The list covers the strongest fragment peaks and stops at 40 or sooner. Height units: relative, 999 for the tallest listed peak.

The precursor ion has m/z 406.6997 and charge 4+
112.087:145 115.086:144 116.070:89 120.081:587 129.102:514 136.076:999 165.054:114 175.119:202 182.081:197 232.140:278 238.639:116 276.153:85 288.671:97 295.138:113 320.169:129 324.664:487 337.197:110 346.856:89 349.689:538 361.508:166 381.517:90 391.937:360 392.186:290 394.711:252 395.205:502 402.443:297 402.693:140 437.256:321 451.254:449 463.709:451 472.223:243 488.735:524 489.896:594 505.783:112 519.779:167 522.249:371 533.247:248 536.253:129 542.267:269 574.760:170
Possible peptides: {"RYRGDYDRFYGR": "99%"}
Modifications: none | Elemental formula: C72H102N24O20 | Calculated monoisotopic mass: 1622.7702 Da | Intensity explained: 61% | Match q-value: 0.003 | Protein match: Heterogeneous nuclear ribonucleoprotein U-like protein 2 (HNRNPUL2, Q1KMD3) | Taxon: Homo sapiens | Precursor neutral mass: 1622.770 Da
Identified fragments:
112.087 145 Imm-R-NH3
115.086 144 unknown
116.070 89 unknown
120.081 587 Imm-F
129.102 514 unknown
136.076 999 Imm-Y
165.054 114 unknown
175.119 202 y1
182.081 197 unknown
232.140 278 y2
238.639 116 b3²⁺
276.153 85 unknown
288.671 97 unknown
295.138 113 unknown
320.169 129 b2
324.664 487 b5²⁺
337.197 110 unknown
346.856 89 unknown
349.689 538 y5²⁺
361.508 166 b8³⁺
381.517 90 unknown
391.937 360 unknown
392.186 290 unknown
394.711 252 unknown
395.205 502 y3
402.443 297 precursor-NH3⁴⁺
402.693 140 precursor-NH3⁴⁺ isotope
437.256 321 unknown
451.254 449 unknown
463.709 451 b7²⁺
472.223 243 unknown
488.735 524 y7²⁺
489.896 594 y11³⁺
505.783 112 unknown
519.779 167 unknown
522.249 371 unknown
533.247 248 b8-NH3²⁺
536.253 129 unknown
542.267 269 y4
574.760 170 y9²⁺

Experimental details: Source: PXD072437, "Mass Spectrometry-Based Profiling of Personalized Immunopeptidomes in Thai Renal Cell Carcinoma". Source organism: Homo sapiens. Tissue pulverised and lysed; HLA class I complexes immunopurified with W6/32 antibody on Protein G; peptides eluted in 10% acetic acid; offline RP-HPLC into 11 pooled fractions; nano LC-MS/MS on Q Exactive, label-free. Recorded for this sample: material: kidney tumour tissue; clinical group: renal cell carcinoma; extract: HLA class I immunopeptides (W6/32 immunoprecipitation); fraction: 1. Was there a digestion step? No, the peptides were measured without protease treatment. Mass spectrometer used: Q Exactive HF.